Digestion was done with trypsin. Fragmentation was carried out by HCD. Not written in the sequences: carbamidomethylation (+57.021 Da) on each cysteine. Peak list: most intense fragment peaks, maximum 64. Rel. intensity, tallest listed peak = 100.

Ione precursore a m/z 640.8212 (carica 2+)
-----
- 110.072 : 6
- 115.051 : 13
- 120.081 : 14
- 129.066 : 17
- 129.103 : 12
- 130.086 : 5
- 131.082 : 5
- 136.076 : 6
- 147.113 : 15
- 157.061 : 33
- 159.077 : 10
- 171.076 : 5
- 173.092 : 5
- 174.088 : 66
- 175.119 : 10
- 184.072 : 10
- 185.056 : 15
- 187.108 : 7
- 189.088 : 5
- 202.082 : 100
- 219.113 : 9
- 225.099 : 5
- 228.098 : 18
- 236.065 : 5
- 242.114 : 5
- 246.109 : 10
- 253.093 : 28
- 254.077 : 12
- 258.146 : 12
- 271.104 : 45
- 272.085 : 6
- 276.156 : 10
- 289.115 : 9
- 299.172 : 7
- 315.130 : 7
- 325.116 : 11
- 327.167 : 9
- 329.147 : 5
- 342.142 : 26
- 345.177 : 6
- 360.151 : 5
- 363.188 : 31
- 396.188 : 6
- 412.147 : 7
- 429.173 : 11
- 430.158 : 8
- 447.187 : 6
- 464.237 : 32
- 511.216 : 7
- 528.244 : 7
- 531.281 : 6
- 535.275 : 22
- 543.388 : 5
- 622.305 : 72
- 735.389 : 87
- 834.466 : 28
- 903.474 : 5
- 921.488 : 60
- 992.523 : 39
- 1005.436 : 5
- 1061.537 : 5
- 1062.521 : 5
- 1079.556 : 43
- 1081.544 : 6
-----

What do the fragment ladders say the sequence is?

For the precursor at m/z 640.8212 in charge state 2+, the neutral mass is 1279.628 Da.

Starting from water plus a proton (19.018), the y series reads from the C-terminus:
y1 147.113: +128.095 = K
y2 276.156: +129.043 = E
y3 363.188: +87.032 = S
y4 464.237: +101.049 = T
y5 535.275: +71.038 = A
y6 622.305: +87.030 = S
y7 735.389: +113.084 = L/I
y8 834.466: +99.077 = V
y9 921.488: +87.022 = S
y10 992.523: +71.035 = A
y11 1079.556: +87.033 = S
From the last y ion up to MH+: 201.08 = a gap, perhaps N + S

b ions read from the N-terminal end; the starting point is a proton (1.007):
b2 202.082: +201.075 = a gap, perhaps N + S
b3 289.115: +87.033 = S
b4 360.151: +71.036 = A
b5 447.187: +87.036 = S

What the steps support is [gap 201.075]SASVLSATSEK; they leave the rest open. Each L may be isoleucine.

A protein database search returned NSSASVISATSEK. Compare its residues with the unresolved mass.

- NS: calculated 201.075, observed 201.075
Calculated mass 1279.626 Da; observed 1279.628 Da.

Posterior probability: 0.99
Ion assignments: 129.103 (y1-18); 130.086 (y1-17); 131.082 (SA-28 internal); 147.113 (y1); 159.077 (SA internal); 171.076 (TS-18 internal); 173.092 (AT internal); 174.088 (a2); 184.072 (b2-18); 185.056 (b2-17); 187.108 (SV internal); 189.088 (TS internal); 202.082 (b2); 228.098 (SSA-18 internal); 246.109 (SSA internal); 258.146 (y2-18); 271.104 (b3-18); 272.085 (b3-17); 276.156 (y2); 289.115 (b3); 342.142 (b4-18); 345.177 (y3-18); 360.151 (b4); 363.188 (y3); 429.173 (b5-18); 430.158 (b5-17); 447.187 (b5); 464.237 (y4); 528.244 (b6-18); 531.281 (y11-18^2); 535.275 (y5); 622.305 (y6); 735.389 (y7); 834.466 (y8); 903.474 (y9-18); 921.488 (y9); 992.523 (y10); 1061.537 (y11-18); 1062.521 (y11-17); 1079.556 (y11)